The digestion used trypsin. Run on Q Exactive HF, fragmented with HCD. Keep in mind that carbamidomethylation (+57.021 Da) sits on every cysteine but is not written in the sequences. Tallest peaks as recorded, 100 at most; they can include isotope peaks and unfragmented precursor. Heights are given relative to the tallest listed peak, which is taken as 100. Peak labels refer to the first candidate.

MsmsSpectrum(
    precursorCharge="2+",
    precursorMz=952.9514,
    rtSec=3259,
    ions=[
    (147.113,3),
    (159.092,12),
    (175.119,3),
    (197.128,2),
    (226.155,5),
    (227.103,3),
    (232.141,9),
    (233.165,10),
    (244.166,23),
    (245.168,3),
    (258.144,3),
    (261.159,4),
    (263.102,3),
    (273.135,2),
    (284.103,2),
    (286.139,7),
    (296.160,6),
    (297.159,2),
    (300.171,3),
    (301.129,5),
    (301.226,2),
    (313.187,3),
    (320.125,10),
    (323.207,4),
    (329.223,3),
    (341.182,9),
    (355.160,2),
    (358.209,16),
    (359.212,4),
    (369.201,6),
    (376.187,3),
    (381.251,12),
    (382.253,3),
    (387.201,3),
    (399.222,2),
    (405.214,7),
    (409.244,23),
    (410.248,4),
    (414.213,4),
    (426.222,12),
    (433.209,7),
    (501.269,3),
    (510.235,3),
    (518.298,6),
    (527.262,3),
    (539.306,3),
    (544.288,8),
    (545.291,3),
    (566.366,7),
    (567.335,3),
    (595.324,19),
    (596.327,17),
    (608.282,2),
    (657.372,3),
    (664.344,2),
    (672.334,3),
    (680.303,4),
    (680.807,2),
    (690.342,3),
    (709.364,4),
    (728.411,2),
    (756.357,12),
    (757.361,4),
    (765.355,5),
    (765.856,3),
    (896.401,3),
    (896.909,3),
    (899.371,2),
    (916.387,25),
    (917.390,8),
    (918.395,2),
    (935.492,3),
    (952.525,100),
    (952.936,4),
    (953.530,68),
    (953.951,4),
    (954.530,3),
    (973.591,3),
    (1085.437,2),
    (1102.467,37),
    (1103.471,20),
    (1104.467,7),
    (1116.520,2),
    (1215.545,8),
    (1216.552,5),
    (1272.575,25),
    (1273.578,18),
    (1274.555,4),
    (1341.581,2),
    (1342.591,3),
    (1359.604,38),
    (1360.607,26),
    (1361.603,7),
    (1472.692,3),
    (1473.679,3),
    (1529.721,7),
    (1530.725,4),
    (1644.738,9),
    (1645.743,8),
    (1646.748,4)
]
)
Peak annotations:
| m/z | ion |
|---|---|
| 1359.604 | y12 |
| 1102.467 | y9 |
| 1360.607 | y12 isotope |
| 916.387 | y8 |
| 1272.575 | y11 |
| 1103.471 | y9 isotope |
| 1273.578 | y11 isotope |
| 756.357 | y7 |
| 159.092 | W immonium |
| 426.222 | y4 |
| 320.125 | internal FDG |
| 233.165 | a2 |
| 232.141 | y2 |
| 1644.738 | y15 |
| 1645.743 | y15 isotope |
| 1215.545 | y10 |
| 917.390 | y8 isotope |
| 405.214 | a4 |
| 1104.467 | y9 2nd isotope |
| 433.209 | b4 |
| 286.139 | internal DGL |
| 1361.603 | y12 2nd isotope |
| 1529.721 | y14 |
| 369.201 | y3 |
| 1216.552 | y10 isotope |
| 765.355 | y14^2+ |
| 680.303 | y12^2+ |
| 1530.725 | y14 isotope |
| 261.159 | b2 |
| 757.361 | y7 isotope |
| 1646.748 | y15 2nd isotope |
| 258.144 | internal GLS |
| 690.342 | b7 |
| 765.856 | y14^2+ isotope |
| 175.119 | y1 |
| 376.187 | b3 |
| 300.171 | internal LW |
| 896.909 | y16^2+ isotope |
| 896.401 | y16^2+ |
| 672.334 | b7-H2O |
| 539.306 | y5 |
| 1472.692 | y13 |
| 1342.591 | y12-NH3 |
| 263.102 | internal FD |
| 899.371 | y8-NH3 |
| 918.395 | y8 2nd isotope |
| 608.282 | y10^2+ |
| 1341.581 | y12-H2O |
| 680.807 | y12^2+ isotope |
| 1085.437 | y9-NH3 |
Assignment: IFDGLSGLWCCGLGHGR
Probability correct: 99%
Modified residues: only the fixed ones; Formula: C83H125N25O23S2; Calculated mass: 1903.8822 Da; Intensity explained: 49%; Bonds covered: 15 of 16; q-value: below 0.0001; Observed mass: 1903.888 Da; Order not fixed by the main ion series: C11-G12